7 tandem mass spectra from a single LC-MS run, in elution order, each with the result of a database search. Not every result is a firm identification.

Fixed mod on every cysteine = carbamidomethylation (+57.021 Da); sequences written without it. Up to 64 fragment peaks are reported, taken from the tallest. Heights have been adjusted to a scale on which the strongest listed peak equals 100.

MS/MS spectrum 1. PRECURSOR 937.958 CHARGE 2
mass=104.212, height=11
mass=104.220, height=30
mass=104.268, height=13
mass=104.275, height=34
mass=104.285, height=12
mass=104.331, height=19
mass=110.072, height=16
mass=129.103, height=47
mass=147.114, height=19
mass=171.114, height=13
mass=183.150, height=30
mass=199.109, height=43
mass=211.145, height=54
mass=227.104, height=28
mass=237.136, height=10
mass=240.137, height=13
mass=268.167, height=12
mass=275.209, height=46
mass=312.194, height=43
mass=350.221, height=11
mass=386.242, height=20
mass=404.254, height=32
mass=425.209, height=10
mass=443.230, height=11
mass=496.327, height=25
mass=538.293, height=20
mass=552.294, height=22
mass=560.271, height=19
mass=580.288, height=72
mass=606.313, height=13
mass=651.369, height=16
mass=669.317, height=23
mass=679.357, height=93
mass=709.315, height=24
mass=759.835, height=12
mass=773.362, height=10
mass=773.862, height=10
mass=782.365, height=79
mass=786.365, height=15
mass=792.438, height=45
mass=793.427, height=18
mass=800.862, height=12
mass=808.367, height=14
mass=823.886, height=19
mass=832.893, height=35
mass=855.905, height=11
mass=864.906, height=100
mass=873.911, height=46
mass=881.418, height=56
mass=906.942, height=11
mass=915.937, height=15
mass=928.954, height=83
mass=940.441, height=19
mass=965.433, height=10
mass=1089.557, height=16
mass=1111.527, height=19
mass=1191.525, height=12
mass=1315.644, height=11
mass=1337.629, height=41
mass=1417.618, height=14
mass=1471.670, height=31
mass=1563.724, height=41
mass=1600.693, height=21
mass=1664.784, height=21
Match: LPTPEPEPEKESDEKK plus a sodium ion in place of a proton (+21.982 Da), site not determined
P(correct): 90%
From protein: NADH dehydrogenase [ubiquinone] iron-sulfur protein 3, mitochondrial (ALI1, A0A1D8PJ73)
Protein's organism: Candida albicans
Labelled peaks:
mass=104.212, height=11 "unknown"
mass=104.220, height=30 "unknown"
mass=104.268, height=13 "unknown"
mass=104.275, height=34 "unknown"
mass=104.285, height=12 "unknown"
mass=104.331, height=19 "unknown"
mass=110.072, height=16 "unknown"
mass=129.103, height=47 "y1-H2O"
mass=147.114, height=19 "y1"
mass=171.114, height=13 "int(PT-CO)"
mass=183.150, height=30 "a2"
mass=199.109, height=43 "int(PT)"
mass=211.145, height=54 "b2"
mass=227.104, height=28 "int(PE)"
mass=237.136, height=10 "unknown"
mass=240.137, height=13 "unknown"
mass=268.167, height=12 "unknown"
mass=275.209, height=46 "y2"
mass=312.194, height=43 "b3"
mass=350.221, height=11 "unknown"
mass=386.242, height=20 "y3-H2O"
mass=404.254, height=32 "y3"
mass=425.209, height=10 "unknown"
mass=443.230, height=11 "unknown"
mass=496.327, height=25 "unknown"
mass=538.293, height=20 "b5"
mass=552.294, height=22 "unknown"
mass=560.271, height=19 "unknown"
mass=580.288, height=72 "unknown"
mass=606.313, height=13 "y5"
mass=651.369, height=16 "unknown"
mass=669.317, height=23 "y11++"
mass=679.357, height=93 "unknown"
mass=709.315, height=24 "unknown"
mass=759.835, height=12 "unknown"
mass=773.362, height=10 "y13-H2O++"
mass=773.862, height=10 "y13-H2O++ isotope"
mass=782.365, height=79 "y13++"
mass=786.365, height=15 "b7"
mass=792.438, height=45 "unknown"
mass=793.427, height=18 "unknown"
mass=800.862, height=12 "b14++"
mass=808.367, height=14 "unknown"
mass=823.886, height=19 "y14-H2O++"
mass=832.893, height=35 "y14++"
mass=855.905, height=11 "b15-H2O++"
mass=864.906, height=100 "b15++"
mass=873.911, height=46 "unknown"
mass=881.418, height=56 "y15++"
mass=906.942, height=11 "unknown"
mass=915.937, height=15 "unknown"
mass=928.954, height=83 "parent-H2O++"
mass=940.441, height=19 "unknown"
mass=965.433, height=10 "unknown"
mass=1089.557, height=16 "y9"
mass=1111.527, height=19 "unknown"
mass=1191.525, height=12 "unknown"
mass=1315.644, height=11 "unknown"
mass=1337.629, height=41 "y11"
mass=1417.618, height=14 "unknown"
mass=1471.670, height=31 "b13"
mass=1563.724, height=41 "y13"
mass=1600.693, height=21 "unknown"
mass=1664.784, height=21 "y14"

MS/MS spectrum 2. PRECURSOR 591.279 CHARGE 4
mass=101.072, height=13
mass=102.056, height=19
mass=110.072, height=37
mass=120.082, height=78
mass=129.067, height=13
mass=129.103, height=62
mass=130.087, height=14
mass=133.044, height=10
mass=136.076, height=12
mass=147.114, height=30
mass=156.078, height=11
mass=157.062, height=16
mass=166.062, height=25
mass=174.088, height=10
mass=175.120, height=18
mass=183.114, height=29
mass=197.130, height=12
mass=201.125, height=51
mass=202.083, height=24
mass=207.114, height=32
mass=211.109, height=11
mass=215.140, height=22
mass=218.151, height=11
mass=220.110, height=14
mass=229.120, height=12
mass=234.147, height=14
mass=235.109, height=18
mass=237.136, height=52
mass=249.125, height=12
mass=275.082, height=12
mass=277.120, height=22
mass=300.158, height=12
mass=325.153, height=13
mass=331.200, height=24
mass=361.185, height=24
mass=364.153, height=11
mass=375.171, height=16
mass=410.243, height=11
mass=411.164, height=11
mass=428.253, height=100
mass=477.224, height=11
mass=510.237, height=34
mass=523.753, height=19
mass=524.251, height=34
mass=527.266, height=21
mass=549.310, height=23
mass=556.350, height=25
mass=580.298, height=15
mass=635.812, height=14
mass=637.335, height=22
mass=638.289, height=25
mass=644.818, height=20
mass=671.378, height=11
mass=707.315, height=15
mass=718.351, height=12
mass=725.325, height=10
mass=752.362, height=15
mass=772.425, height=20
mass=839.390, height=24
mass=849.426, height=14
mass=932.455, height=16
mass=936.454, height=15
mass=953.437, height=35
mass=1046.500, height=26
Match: VHGTDQSNSFEINCTDKPPSK as its M+1 isotope
P(correct): 98%
Formula: C98H153N29O37S
Matched intensity: 65%
From protein: Mitochondrial 54S ribosomal protein MRP49 (CAALFM_C702120CA, Q5AH35)
Protein's organism: Candida albicans
Labelled peaks:
mass=101.072, height=13 "Q immonium"
mass=102.056, height=19 "E immonium"
mass=110.072, height=37 "H immonium"
mass=120.082, height=78 "F immonium"
mass=129.067, height=13 "unknown"
mass=129.103, height=62 "y1-H2O"
mass=130.087, height=14 "y1-NH3"
mass=133.044, height=10 "C(cam) immonium"
mass=136.076, height=12 "unknown"
mass=147.114, height=30 "y1"
mass=156.078, height=11 "unknown"
mass=157.062, height=16 "unknown"
mass=166.062, height=25 "unknown"
mass=174.088, height=10 "int(SN-CO)"
mass=175.120, height=18 "unknown"
mass=183.114, height=29 "unknown"
mass=197.130, height=12 "unknown"
mass=201.125, height=51 "unknown"
mass=202.083, height=24 "int(SN)"
mass=207.114, height=32 "int(SF-CO)"
mass=211.109, height=11 "unknown"
mass=215.140, height=22 "unknown"
mass=218.151, height=11 "unknown"
mass=220.110, height=14 "unknown"
mass=229.120, height=12 "unknown"
mass=234.147, height=14 "y2"
mass=235.109, height=18 "int(SF)"
mass=237.136, height=52 "b2"
mass=249.125, height=12 "int(FE-CO)"
mass=275.082, height=12 "int(NC)"
mass=277.120, height=22 "int(FE)"
mass=300.158, height=12 "unknown"
mass=325.153, height=13 "unknown"
mass=331.200, height=24 "y3"
mass=361.185, height=24 "unknown"
mass=364.153, height=11 "int(SFE)"
mass=375.171, height=16 "unknown"
mass=410.243, height=11 "y4-H2O"
mass=411.164, height=11 "int(HGTD)"
mass=428.253, height=100 "y4"
mass=477.224, height=11 "unknown"
mass=510.237, height=34 "b5"
mass=523.753, height=19 "y9++"
mass=524.251, height=34 "y9++ isotope"
mass=527.266, height=21 "unknown"
mass=549.310, height=23 "unknown"
mass=556.350, height=25 "y5"
mass=580.298, height=15 "y10++"
mass=635.812, height=14 "y11-H2O++"
mass=637.335, height=22 "unknown"
mass=638.289, height=25 "b6"
mass=644.818, height=20 "y11++"
mass=671.378, height=11 "y6"
mass=707.315, height=15 "b7-H2O"
mass=718.351, height=12 "y12++"
mass=725.325, height=10 "b7"
mass=752.362, height=15 "unknown"
mass=772.425, height=20 "y7"
mass=839.390, height=24 "unknown"
mass=849.426, height=14 "unknown"
mass=932.455, height=16 "y8"
mass=936.454, height=15 "unknown"
mass=953.437, height=35 "unknown"
mass=1046.500, height=26 "y9"

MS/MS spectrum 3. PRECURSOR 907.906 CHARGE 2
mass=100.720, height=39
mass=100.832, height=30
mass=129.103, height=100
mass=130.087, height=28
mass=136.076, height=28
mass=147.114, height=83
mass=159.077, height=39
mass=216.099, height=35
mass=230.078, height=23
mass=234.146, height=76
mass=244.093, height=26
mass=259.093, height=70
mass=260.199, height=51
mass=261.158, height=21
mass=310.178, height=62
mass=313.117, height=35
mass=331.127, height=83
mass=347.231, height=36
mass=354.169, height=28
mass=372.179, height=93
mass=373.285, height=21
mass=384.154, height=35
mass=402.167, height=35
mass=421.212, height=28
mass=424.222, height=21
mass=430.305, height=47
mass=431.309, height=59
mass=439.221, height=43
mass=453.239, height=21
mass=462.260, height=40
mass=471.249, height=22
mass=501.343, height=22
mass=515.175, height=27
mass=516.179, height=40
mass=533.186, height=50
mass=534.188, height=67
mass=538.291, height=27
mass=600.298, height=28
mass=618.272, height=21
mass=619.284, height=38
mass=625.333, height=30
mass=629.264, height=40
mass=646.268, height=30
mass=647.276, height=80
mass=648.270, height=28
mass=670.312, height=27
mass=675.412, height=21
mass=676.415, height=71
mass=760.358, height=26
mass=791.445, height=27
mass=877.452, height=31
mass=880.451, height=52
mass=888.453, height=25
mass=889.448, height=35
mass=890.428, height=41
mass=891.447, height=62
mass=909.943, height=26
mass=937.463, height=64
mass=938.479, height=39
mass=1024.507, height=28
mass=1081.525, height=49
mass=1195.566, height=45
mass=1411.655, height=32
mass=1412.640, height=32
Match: TGGDASENGSGPGTYDISK as its M+2 isotope
P(correct): 99%
Formula: C73H113N21O33
Matched intensity: 37%
From protein: High-affinity iron permease (FTR1, A0A1D8PFV0)
Protein's organism: Candida albicans
Labelled peaks:
mass=100.720, height=39 "unknown"
mass=100.832, height=30 "unknown"
mass=129.103, height=100 "y1-H2O"
mass=130.087, height=28 "y1-NH3"
mass=136.076, height=28 "Y immonium"
mass=147.114, height=83 "y1"
mass=159.077, height=39 "b2"
mass=216.099, height=35 "b3"
mass=230.078, height=23 "int(GGD)"
mass=234.146, height=76 "y2"
mass=244.093, height=26 "int(GDA)"
mass=259.093, height=70 "unknown"
mass=260.199, height=51 "unknown"
mass=261.158, height=21 "unknown"
mass=310.178, height=62 "unknown"
mass=313.117, height=35 "b4-H2O"
mass=331.127, height=83 "b4"
mass=347.231, height=36 "y3"
mass=354.169, height=28 "unknown"
mass=372.179, height=93 "unknown"
mass=373.285, height=21 "unknown"
mass=384.154, height=35 "b5-H2O"
mass=402.167, height=35 "b5"
mass=421.212, height=28 "unknown"
mass=424.222, height=21 "unknown"
mass=430.305, height=47 "unknown"
mass=431.309, height=59 "unknown"
mass=439.221, height=43 "unknown"
mass=453.239, height=21 "unknown"
mass=462.260, height=40 "y4"
mass=471.249, height=22 "unknown"
mass=501.343, height=22 "unknown"
mass=515.175, height=27 "unknown"
mass=516.179, height=40 "unknown"
mass=533.186, height=50 "unknown"
mass=534.188, height=67 "unknown"
mass=538.291, height=27 "unknown"
mass=600.298, height=28 "unknown"
mass=618.272, height=21 "unknown"
mass=619.284, height=38 "unknown"
mass=625.333, height=30 "unknown"
mass=629.264, height=40 "unknown"
mass=646.268, height=30 "unknown"
mass=647.276, height=80 "unknown"
mass=648.270, height=28 "unknown"
mass=670.312, height=27 "unknown"
mass=675.412, height=21 "unknown"
mass=676.415, height=71 "unknown"
mass=760.358, height=26 "unknown"
mass=791.445, height=27 "unknown"
mass=877.452, height=31 "unknown"
mass=880.451, height=52 "y8"
mass=888.453, height=25 "unknown"
mass=889.448, height=35 "unknown"
mass=890.428, height=41 "unknown"
mass=891.447, height=62 "unknown"
mass=909.943, height=26 "unknown"
mass=937.463, height=64 "y9"
mass=938.479, height=39 "unknown"
mass=1024.507, height=28 "y10"
mass=1081.525, height=49 "y11"
mass=1195.566, height=45 "y12"
mass=1411.655, height=32 "y14"
mass=1412.640, height=32 "unknown"

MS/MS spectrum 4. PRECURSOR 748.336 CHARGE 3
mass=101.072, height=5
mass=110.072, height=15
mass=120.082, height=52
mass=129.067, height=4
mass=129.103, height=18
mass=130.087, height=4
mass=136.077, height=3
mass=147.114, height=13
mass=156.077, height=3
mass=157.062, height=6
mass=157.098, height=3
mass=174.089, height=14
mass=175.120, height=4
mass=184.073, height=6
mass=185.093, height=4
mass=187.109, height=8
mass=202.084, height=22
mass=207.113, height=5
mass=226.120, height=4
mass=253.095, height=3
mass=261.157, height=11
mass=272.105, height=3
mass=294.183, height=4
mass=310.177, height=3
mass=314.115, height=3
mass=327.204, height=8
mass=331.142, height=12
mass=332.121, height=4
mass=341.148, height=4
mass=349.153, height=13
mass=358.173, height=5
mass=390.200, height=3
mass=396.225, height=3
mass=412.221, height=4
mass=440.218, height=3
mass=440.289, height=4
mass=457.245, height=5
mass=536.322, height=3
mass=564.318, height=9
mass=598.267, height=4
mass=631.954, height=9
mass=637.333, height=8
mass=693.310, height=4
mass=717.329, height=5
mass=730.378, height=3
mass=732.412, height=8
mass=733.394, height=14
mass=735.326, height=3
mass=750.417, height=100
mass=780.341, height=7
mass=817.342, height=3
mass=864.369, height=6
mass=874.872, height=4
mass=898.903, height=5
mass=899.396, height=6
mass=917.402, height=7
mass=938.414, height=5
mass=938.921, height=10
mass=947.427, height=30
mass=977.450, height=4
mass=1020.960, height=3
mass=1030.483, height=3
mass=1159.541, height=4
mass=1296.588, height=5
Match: NSFPSFEHHEIHSSSEENK as its M+1 isotope
P(correct): 99%
Formula: C96H136N28O35
Matched intensity: 53%
From protein: Mitochondrial distribution and morphology protein 10 (MDM10, Q59LL4)
Protein's organism: Candida albicans
Labelled peaks:
mass=101.072, height=5 "unknown"
mass=110.072, height=15 "H immonium"
mass=120.082, height=52 "F immonium"
mass=129.067, height=4 "unknown"
mass=129.103, height=18 "y1-H2O"
mass=130.087, height=4 "y1-NH3"
mass=136.077, height=3 "unknown"
mass=147.114, height=13 "y1"
mass=156.077, height=3 "unknown"
mass=157.062, height=6 "unknown"
mass=157.098, height=3 "int(PS-CO)"
mass=174.089, height=14 "a2"
mass=175.120, height=4 "unknown"
mass=184.073, height=6 "b2-H2O"
mass=185.093, height=4 "int(PS)"
mass=187.109, height=8 "unknown"
mass=202.084, height=22 "b2"
mass=207.113, height=5 "unknown"
mass=226.120, height=4 "unknown"
mass=253.095, height=3 "unknown"
mass=261.157, height=11 "y2"
mass=272.105, height=3 "unknown"
mass=294.183, height=4 "unknown"
mass=310.177, height=3 "unknown"
mass=314.115, height=3 "unknown"
mass=327.204, height=8 "unknown"
mass=331.142, height=12 "b3-H2O"
mass=332.121, height=4 "unknown"
mass=341.148, height=4 "unknown"
mass=349.153, height=13 "b3"
mass=358.173, height=5 "unknown"
mass=390.200, height=3 "y3"
mass=396.225, height=3 "unknown"
mass=412.221, height=4 "unknown"
mass=440.218, height=3 "unknown"
mass=440.289, height=4 "unknown"
mass=457.245, height=5 "unknown"
mass=536.322, height=3 "unknown"
mass=564.318, height=9 "unknown"
mass=598.267, height=4 "int(PSFEH)"
mass=631.954, height=9 "y16+++"
mass=637.333, height=8 "unknown"
mass=693.310, height=4 "y6"
mass=717.329, height=5 "y12++"
mass=730.378, height=3 "unknown"
mass=732.412, height=8 "unknown"
mass=733.394, height=14 "unknown"
mass=735.326, height=3 "int(PSFEHH)"
mass=750.417, height=100 "unknown"
mass=780.341, height=7 "y7"
mass=817.342, height=3 "unknown"
mass=864.369, height=6 "unknown"
mass=874.872, height=4 "unknown"
mass=898.903, height=5 "y15++"
mass=899.396, height=6 "y8-H2O"
mass=917.402, height=7 "y8"
mass=938.414, height=5 "y16-H2O++"
mass=938.921, height=10 "y16-NH3++"
mass=947.427, height=30 "y16++"
mass=977.450, height=4 "unknown"
mass=1020.960, height=3 "y17++"
mass=1030.483, height=3 "y9"
mass=1159.541, height=4 "unknown"
mass=1296.588, height=5 "y11"

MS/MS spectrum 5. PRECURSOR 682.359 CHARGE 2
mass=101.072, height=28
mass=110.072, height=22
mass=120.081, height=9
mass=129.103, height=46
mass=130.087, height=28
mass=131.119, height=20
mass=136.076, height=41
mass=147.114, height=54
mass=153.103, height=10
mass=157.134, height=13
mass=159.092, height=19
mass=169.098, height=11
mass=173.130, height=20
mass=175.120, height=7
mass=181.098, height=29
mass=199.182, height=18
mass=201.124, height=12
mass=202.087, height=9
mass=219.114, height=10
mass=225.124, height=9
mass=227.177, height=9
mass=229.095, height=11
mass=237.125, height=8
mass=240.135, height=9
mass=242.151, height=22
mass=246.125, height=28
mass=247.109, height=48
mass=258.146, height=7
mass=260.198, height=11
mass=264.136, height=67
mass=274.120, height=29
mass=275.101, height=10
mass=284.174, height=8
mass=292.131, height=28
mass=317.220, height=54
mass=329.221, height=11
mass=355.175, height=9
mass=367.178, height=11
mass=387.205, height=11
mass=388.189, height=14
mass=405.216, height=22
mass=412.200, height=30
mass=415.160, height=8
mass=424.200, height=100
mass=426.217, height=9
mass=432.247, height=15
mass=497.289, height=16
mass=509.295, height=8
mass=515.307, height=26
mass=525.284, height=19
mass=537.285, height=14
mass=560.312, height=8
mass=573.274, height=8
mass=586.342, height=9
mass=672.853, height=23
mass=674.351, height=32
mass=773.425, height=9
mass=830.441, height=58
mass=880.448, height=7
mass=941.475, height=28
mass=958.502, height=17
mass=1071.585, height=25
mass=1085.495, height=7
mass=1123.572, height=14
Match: QYLQGVNQDGIK as its M+1 isotope
P(correct): 99%
Formula: C59H95N17O20
Matched intensity: 52%
From protein: Phosphatidate phosphatase (SMP2, Q5ALW4)
Protein's organism: Candida albicans
Labelled peaks:
mass=101.072, height=28 "a1"
mass=110.072, height=22 "unknown"
mass=120.081, height=9 "unknown"
mass=129.103, height=46 "y1-H2O"
mass=130.087, height=28 "y1-NH3"
mass=131.119, height=20 "unknown"
mass=136.076, height=41 "Y immonium"
mass=147.114, height=54 "y1"
mass=153.103, height=10 "unknown"
mass=157.134, height=13 "unknown"
mass=159.092, height=19 "unknown"
mass=169.098, height=11 "unknown"
mass=173.130, height=20 "unknown"
mass=175.120, height=7 "unknown"
mass=181.098, height=29 "unknown"
mass=199.182, height=18 "unknown"
mass=201.124, height=12 "unknown"
mass=202.087, height=9 "unknown"
mass=219.114, height=10 "unknown"
mass=225.124, height=9 "unknown"
mass=227.177, height=9 "unknown"
mass=229.095, height=11 "unknown"
mass=237.125, height=8 "unknown"
mass=240.135, height=9 "unknown"
mass=242.151, height=22 "int(LQ)"
mass=246.125, height=28 "unknown"
mass=247.109, height=48 "unknown"
mass=258.146, height=7 "unknown"
mass=260.198, height=11 "y2"
mass=264.136, height=67 "a2"
mass=274.120, height=29 "b2-H2O"
mass=275.101, height=10 "b2-NH3"
mass=284.174, height=8 "unknown"
mass=292.131, height=28 "b2"
mass=317.220, height=54 "y3"
mass=329.221, height=11 "unknown"
mass=355.175, height=9 "unknown"
mass=367.178, height=11 "unknown"
mass=387.205, height=11 "b3-H2O"
mass=388.189, height=14 "b3-NH3"
mass=405.216, height=22 "b3"
mass=412.200, height=30 "unknown"
mass=415.160, height=8 "int(NQDG)"
mass=424.200, height=100 "unknown"
mass=426.217, height=9 "unknown"
mass=432.247, height=15 "y4"
mass=497.289, height=16 "unknown"
mass=509.295, height=8 "unknown"
mass=515.307, height=26 "unknown"
mass=525.284, height=19 "unknown"
mass=537.285, height=14 "unknown"
mass=560.312, height=8 "y5"
mass=573.274, height=8 "b5-NH3"
mass=586.342, height=9 "unknown"
mass=672.853, height=23 "parent-H2O++"
mass=674.351, height=32 "y6"
mass=773.425, height=9 "y7"
mass=830.441, height=58 "y8"
mass=880.448, height=7 "unknown"
mass=941.475, height=28 "y9-NH3"
mass=958.502, height=17 "y9"
mass=1071.585, height=25 "y10"
mass=1085.495, height=7 "unknown"
mass=1123.572, height=14 "unknown"

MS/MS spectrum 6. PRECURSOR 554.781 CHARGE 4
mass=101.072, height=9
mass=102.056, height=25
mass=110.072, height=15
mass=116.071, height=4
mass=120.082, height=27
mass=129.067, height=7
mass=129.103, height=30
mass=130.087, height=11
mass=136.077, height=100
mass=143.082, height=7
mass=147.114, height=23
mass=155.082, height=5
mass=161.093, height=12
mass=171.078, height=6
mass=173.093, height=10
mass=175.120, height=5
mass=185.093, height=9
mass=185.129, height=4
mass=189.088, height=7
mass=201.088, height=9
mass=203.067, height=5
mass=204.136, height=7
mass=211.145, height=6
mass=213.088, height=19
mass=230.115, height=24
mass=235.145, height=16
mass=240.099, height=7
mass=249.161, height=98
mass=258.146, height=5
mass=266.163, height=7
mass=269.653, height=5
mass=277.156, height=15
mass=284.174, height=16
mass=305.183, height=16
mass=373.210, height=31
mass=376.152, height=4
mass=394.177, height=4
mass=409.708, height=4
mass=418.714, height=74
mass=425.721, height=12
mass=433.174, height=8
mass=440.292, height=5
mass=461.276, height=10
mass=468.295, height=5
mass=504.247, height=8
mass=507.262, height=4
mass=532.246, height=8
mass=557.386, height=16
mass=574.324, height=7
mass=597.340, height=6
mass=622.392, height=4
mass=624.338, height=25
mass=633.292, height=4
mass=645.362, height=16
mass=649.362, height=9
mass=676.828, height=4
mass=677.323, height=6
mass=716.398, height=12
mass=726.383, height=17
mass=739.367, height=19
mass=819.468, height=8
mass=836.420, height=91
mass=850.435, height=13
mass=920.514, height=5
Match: KGSVTTAAEQSDSNIEEAIHK as its M+1 isotope
P(correct): 90%
Formula: C91H151N27O37
Matched intensity: 21%
From protein: FG-nucleoporin (CAALFM_CR02610CA, A0A1D8PS91)
Protein's organism: Candida albicans
Labelled peaks:
mass=101.072, height=9 "Q immonium"
mass=102.056, height=25 "E immonium"
mass=110.072, height=15 "H immonium"
mass=116.071, height=4 "unknown"
mass=120.082, height=27 "unknown"
mass=129.067, height=7 "unknown"
mass=129.103, height=30 "y1-H2O"
mass=130.087, height=11 "y1-NH3"
mass=136.077, height=100 "unknown"
mass=143.082, height=7 "unknown"
mass=147.114, height=23 "y1"
mass=155.082, height=5 "unknown"
mass=161.093, height=12 "unknown"
mass=171.078, height=6 "unknown"
mass=173.093, height=10 "unknown"
mass=175.120, height=5 "unknown"
mass=185.093, height=9 "unknown"
mass=185.129, height=4 "unknown"
mass=189.088, height=7 "unknown"
mass=201.088, height=9 "unknown"
mass=203.067, height=5 "unknown"
mass=204.136, height=7 "unknown"
mass=211.145, height=6 "unknown"
mass=213.088, height=19 "unknown"
mass=230.115, height=24 "unknown"
mass=235.145, height=16 "unknown"
mass=240.099, height=7 "unknown"
mass=249.161, height=98 "unknown"
mass=258.146, height=5 "unknown"
mass=266.163, height=7 "y2-H2O"
mass=269.653, height=5 "unknown"
mass=277.156, height=15 "unknown"
mass=284.174, height=16 "y2"
mass=305.183, height=16 "unknown"
mass=373.210, height=31 "unknown"
mass=376.152, height=4 "unknown"
mass=394.177, height=4 "unknown"
mass=409.708, height=4 "unknown"
mass=418.714, height=74 "unknown"
mass=425.721, height=12 "unknown"
mass=433.174, height=8 "unknown"
mass=440.292, height=5 "unknown"
mass=461.276, height=10 "unknown"
mass=468.295, height=5 "y4"
mass=504.247, height=8 "unknown"
mass=507.262, height=4 "unknown"
mass=532.246, height=8 "unknown"
mass=557.386, height=16 "unknown"
mass=574.324, height=7 "b6"
mass=597.340, height=6 "y5"
mass=622.392, height=4 "unknown"
mass=624.338, height=25 "unknown"
mass=633.292, height=4 "unknown"
mass=645.362, height=16 "b7"
mass=649.362, height=9 "unknown"
mass=676.828, height=4 "y12-H2O++"
mass=677.323, height=6 "y12-H2O++ isotope"
mass=716.398, height=12 "b8"
mass=726.383, height=17 "y6"
mass=739.367, height=19 "unknown"
mass=819.468, height=8 "unknown"
mass=836.420, height=91 "unknown"
mass=850.435, height=13 "unknown"
mass=920.514, height=5 "unknown"

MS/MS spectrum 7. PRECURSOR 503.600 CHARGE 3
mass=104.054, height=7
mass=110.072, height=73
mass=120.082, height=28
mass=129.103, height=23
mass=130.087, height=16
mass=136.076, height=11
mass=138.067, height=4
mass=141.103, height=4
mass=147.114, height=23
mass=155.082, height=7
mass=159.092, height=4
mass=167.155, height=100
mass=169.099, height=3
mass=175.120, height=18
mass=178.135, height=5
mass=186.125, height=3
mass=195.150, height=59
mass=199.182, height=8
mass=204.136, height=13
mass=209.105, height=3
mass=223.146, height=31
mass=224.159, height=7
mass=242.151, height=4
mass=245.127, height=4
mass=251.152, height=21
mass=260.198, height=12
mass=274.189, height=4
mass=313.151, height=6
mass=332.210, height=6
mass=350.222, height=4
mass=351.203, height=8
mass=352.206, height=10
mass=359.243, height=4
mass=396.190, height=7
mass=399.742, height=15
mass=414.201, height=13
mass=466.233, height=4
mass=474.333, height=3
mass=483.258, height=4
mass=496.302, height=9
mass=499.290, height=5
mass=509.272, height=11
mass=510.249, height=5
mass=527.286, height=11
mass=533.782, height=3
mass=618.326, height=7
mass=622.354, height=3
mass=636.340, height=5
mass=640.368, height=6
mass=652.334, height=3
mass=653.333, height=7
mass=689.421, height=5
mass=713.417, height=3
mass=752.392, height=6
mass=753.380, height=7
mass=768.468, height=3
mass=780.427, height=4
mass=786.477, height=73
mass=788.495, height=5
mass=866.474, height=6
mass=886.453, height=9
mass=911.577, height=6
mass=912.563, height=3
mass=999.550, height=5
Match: PGFAHLGAFDHIAR
P(correct): 55%
Labelled peaks:
mass=104.054, height=7 "unknown"
mass=110.072, height=73 "H immonium"
mass=120.082, height=28 "F immonium"
mass=129.103, height=23 "unknown"
mass=130.087, height=16 "unknown"
mass=136.076, height=11 "unknown"
mass=138.067, height=4 "unknown"
mass=141.103, height=4 "unknown"
mass=147.114, height=23 "unknown"
mass=155.082, height=7 "b2"
mass=159.092, height=4 "unknown"
mass=167.155, height=100 "unknown"
mass=169.099, height=3 "unknown"
mass=175.120, height=18 "y1"
mass=178.135, height=5 "unknown"
mass=186.125, height=3 "unknown"
mass=195.150, height=59 "unknown"
mass=199.182, height=8 "unknown"
mass=204.136, height=13 "unknown"
mass=209.105, height=3 "unknown"
mass=223.146, height=31 "unknown"
mass=224.159, height=7 "unknown"
mass=242.151, height=4 "int(LGA)"
mass=245.127, height=4 "unknown"
mass=251.152, height=21 "unknown"
mass=260.198, height=12 "unknown"
mass=274.189, height=4 "unknown"
mass=313.151, height=6 "unknown"
mass=332.210, height=6 "unknown"
mass=350.222, height=4 "unknown"
mass=351.203, height=8 "unknown"
mass=352.206, height=10 "unknown"
mass=359.243, height=4 "y3"
mass=396.190, height=7 "unknown"
mass=399.742, height=15 "unknown"
mass=414.201, height=13 "unknown"
mass=466.233, height=4 "unknown"
mass=474.333, height=3 "unknown"
mass=483.258, height=4 "unknown"
mass=496.302, height=9 "y4"
mass=499.290, height=5 "unknown"
mass=509.272, height=11 "unknown"
mass=510.249, height=5 "b5"
mass=527.286, height=11 "unknown"
mass=533.782, height=3 "unknown"
mass=618.326, height=7 "unknown"
mass=622.354, height=3 "unknown"
mass=636.340, height=5 "unknown"
mass=640.368, height=6 "unknown"
mass=652.334, height=3 "unknown"
mass=653.333, height=7 "unknown"
mass=689.421, height=5 "unknown"
mass=713.417, height=3 "unknown"
mass=752.392, height=6 "unknown"
mass=753.380, height=7 "unknown"
mass=768.468, height=3 "unknown"
mass=780.427, height=4 "unknown"
mass=786.477, height=73 "unknown"
mass=788.495, height=5 "unknown"
mass=866.474, height=6 "unknown"
mass=886.453, height=9 "y8"
mass=911.577, height=6 "unknown"
mass=912.563, height=3 "unknown"
mass=999.550, height=5 "y9"

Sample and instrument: Taxonomy: Candida albicans. Sample details: material: isolated mitochondria; extract: FASP trypsin digest. Digestion was done with trypsin. Mass spectrometer: LTQ Orbitrap Elite. Fragmentation method: HCD.